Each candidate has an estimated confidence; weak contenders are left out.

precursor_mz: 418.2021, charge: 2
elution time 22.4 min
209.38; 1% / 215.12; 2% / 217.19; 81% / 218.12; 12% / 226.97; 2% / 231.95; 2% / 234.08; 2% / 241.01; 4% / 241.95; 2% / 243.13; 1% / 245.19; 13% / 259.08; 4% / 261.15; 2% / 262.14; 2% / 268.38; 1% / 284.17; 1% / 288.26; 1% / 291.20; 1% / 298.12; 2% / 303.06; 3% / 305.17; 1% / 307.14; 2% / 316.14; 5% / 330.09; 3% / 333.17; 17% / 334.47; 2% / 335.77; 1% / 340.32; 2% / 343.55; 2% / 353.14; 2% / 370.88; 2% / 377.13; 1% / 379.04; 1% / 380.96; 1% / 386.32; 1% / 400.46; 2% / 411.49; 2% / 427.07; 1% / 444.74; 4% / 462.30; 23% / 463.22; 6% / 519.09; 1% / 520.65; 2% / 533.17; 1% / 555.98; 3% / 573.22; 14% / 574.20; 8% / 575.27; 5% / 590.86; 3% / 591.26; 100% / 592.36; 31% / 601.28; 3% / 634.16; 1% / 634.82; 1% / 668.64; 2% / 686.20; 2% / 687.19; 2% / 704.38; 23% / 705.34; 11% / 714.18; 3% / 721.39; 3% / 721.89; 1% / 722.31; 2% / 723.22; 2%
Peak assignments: 262.14 y2 +SR, 333.17 y3 +A, 462.30 y4 +E, 591.26 y5 +E, 704.38 y6 +I, 245.19 b2 +MI, 316.14 y3-NH3, 573.22 y5-H2O, 217.19 a2, 463.22 y4 iso1, 592.36 y5 iso1, 705.34 y6 iso1
Leading candidate: MIEEASR
Probability correct: 0.65
Next best: MEIEASR (prob. 0.30)
Another sequence also explains some of the peaks.
Observed mass: 834.390 Da

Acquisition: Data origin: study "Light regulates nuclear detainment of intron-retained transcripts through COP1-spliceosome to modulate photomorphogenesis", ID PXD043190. Derived from Arabidopsis thaliana. Digestion: trypsin. Acquisition: HCD on Orbitrap Fusion. MS2 resolution: low (0.5 m/z tolerance).